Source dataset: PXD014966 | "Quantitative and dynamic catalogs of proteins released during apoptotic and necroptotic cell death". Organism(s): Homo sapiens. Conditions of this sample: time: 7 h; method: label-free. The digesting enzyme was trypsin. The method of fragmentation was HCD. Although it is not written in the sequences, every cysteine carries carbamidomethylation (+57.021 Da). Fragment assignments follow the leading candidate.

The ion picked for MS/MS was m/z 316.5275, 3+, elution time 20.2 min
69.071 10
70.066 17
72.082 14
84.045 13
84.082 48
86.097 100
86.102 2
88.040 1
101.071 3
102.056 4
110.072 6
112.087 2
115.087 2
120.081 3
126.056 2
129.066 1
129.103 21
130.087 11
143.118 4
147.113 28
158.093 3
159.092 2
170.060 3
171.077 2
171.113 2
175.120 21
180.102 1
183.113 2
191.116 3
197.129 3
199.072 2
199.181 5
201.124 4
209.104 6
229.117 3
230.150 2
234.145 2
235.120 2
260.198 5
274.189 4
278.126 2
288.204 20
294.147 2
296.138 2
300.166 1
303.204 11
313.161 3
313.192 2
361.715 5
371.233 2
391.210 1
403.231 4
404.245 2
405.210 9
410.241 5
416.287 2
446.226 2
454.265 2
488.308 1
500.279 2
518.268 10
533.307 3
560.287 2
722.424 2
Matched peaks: 147.113 y1 +K; 260.198 y2 +L; 488.308 y4 +VE; 313.192 y5++ +H; 722.424 y6 +P; 361.715 y6++; 410.241 y7++ +P; 129.103 y1-H2O; 130.087 y1-NH3; 371.233 y3-H2O; 201.124 int. VE-CO; 229.117 int. VE; 235.120 int. PH; 560.287 int. PPHVE; 70.066 immonium P; 72.082 immonium V; 84.045 immonium E-H2O; 84.082 immonium K-NH3; 86.097 immonium L/I; 102.056 immonium E; 110.072 immonium H
Proposed sequence: KPPHVELK, 99%
Mods: none
Molecular formula: C44H74N12O11
Calculated mass: 946.5600 Da
Error: +0.7 ppm
Share of listed intensity explained: 63%
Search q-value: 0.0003
Source protein: Testis-expressed protein 2 (TEX2, Q8IWB9)
Position in protein: 1052-1059
Residues whose order the peaks leave open: V5-E6